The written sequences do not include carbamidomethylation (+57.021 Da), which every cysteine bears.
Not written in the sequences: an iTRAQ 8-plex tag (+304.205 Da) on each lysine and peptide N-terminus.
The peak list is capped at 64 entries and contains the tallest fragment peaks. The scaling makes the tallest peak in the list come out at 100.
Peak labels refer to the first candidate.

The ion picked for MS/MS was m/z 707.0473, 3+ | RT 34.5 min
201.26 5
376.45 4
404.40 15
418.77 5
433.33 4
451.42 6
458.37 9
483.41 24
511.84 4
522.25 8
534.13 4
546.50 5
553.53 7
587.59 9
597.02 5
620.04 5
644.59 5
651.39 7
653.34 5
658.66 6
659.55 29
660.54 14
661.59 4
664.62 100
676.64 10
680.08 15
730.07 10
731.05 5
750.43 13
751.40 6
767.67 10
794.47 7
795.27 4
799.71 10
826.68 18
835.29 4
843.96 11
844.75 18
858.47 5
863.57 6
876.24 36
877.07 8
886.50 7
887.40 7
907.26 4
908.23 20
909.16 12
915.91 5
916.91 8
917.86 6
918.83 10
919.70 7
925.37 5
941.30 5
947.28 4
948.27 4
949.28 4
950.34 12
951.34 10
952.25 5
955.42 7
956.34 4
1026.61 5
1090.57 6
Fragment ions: y3 +M[Oxidation]ER 451.42, y4 +A 522.25, y5 +E 651.39, y6 +V 750.43, y7 +I 863.57, y8 +S 950.34, y12++ 858.47, b1 +V 404.40, b3++ +KE 483.41, b9++ 799.71, b7-H2O++ 676.64, y6 iso1 751.40, y8 iso1 951.34
Top hit: VKEGM[Oxidation]SIVEAM[Oxidation]ER
Reliability: near certain, 99%
Could also be: none found
Modifications: oxidation on M5 and oxidation on M11 | Formula: C75[13C]14H155N23[15N]2O29S2 | Calculated mass: 2118.1274 Da | Precursor error: -3.5 ppm | Matched intensity: 21% | Backbone bonds with an ion: 8 of 12 | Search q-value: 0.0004 | Residues the ladder does not order: K2-E3, G4-M5, M11-R13

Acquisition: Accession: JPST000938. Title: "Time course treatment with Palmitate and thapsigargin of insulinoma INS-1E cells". Sample organism: Rattus rattus. Sample details: material: INS-1E insulinoma cells; strain: INS-1E. Proteolysis: trypsin. Spectra from LTQ Orbitrap Velos, fragmentation method CID. Fragment masses are of low resolution, good to about 0.5 m/z.